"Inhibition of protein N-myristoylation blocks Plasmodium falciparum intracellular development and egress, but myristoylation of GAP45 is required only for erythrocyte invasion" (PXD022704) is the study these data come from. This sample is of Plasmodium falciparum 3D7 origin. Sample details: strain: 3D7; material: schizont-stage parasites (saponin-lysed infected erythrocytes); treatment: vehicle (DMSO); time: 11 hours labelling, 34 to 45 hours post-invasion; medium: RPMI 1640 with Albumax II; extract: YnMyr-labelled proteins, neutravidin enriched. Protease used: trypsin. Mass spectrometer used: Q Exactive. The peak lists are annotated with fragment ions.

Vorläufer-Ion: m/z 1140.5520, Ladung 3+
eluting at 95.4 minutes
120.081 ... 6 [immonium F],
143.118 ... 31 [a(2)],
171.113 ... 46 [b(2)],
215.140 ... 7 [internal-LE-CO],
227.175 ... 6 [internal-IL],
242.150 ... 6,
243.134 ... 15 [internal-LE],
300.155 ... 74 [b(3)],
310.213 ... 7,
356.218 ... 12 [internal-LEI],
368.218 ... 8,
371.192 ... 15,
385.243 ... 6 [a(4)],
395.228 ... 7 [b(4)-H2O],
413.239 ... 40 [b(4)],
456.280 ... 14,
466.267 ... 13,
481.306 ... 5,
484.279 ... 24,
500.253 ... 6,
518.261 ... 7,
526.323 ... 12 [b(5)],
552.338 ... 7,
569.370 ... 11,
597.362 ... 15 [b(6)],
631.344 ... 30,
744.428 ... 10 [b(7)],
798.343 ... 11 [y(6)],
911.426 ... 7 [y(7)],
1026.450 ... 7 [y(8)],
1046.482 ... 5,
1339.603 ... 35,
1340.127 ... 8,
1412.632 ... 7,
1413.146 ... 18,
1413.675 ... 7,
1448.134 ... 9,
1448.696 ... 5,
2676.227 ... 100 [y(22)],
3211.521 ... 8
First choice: GLEILAFPTSQFLNQEFDNTKDIC[Carbamidomethyl]TFNEK
Conf.: 90%
Mods: carbamidomethylation on C24
Calculated monoisotopic mass: 3418.6391 Da
Matched intensity: 62%
Protein match: Glutathione peroxidase (PF3D7_1212000, Q8I5T2)
Observed mass: 3418.634 Da
Order taken from the database: G1-L2, P8-K21, C24-K29